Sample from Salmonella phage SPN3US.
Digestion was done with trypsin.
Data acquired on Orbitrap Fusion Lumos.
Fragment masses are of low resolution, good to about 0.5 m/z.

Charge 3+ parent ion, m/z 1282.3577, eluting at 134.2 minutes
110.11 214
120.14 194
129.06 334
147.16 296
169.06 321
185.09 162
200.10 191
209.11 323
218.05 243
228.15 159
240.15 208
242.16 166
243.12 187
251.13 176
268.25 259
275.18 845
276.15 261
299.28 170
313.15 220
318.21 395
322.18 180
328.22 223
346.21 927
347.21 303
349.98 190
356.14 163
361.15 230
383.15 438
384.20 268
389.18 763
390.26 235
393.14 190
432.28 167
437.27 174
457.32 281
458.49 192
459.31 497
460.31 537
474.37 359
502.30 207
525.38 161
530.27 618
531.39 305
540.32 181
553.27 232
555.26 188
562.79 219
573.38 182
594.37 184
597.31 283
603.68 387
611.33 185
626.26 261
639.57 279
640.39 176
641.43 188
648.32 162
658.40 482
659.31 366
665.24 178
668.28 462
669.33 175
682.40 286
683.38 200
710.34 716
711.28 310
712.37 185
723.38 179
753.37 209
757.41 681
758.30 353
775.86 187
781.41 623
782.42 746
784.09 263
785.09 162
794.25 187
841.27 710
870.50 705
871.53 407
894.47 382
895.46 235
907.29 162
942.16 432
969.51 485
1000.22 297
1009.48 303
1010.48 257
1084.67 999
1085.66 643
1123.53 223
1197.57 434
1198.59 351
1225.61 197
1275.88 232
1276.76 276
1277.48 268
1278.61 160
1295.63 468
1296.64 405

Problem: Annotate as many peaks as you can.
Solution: 147.16 is y1 +K; 218.05 is y2 +A; 275.18 is y3 +G; 346.21 is y4 +A; 459.31 is y5 +L; 530.27 is y6 +A; 658.40 is y7 +Q; 757.41 is y8 +V; 870.50 is y9 +I; 969.51 is y10 +V; 1197.57 is y12 +ID; 942.16 is y18^2+; 1275.88 is y25^2+; 318.21 is b3 +LGF; 389.18 is b4 +A; 502.30 is b5 +I; 573.38 is b6 +A; 710.34 is b7 +H; 781.41 is b8 +A; 894.47 is b9 +L; 1009.48 is b10 +D; 1123.53 is b11 +N; 1295.63 is b13 +TA; 648.32 is b13^2+; 129.06 is y1-H2O; 200.10 is y2-H2O; 328.22 is y4-H2O; 555.26 is b6-H2O; 361.15 is a4; 682.40 is a7; 753.37 is a8; 1084.67 is y11 or y21^2+; 110.11 is Imm-H; 120.14 is Imm-F; 390.26 is b4 isotope; 711.28 is b7 isotope; 758.30 is y8 isotope; 871.53 is y9 isotope; 895.46 is b9 isotope; 1198.59 is y12 isotope; 1296.64 is b13 isotope

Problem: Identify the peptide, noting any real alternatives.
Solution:
- LGFAIAHALDNTAPAVDGIDSDLQNKIDVIVQALAGAK 99%

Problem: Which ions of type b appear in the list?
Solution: b3, b4, b5, b6, b7, b8, b9, b10, b11 and b13.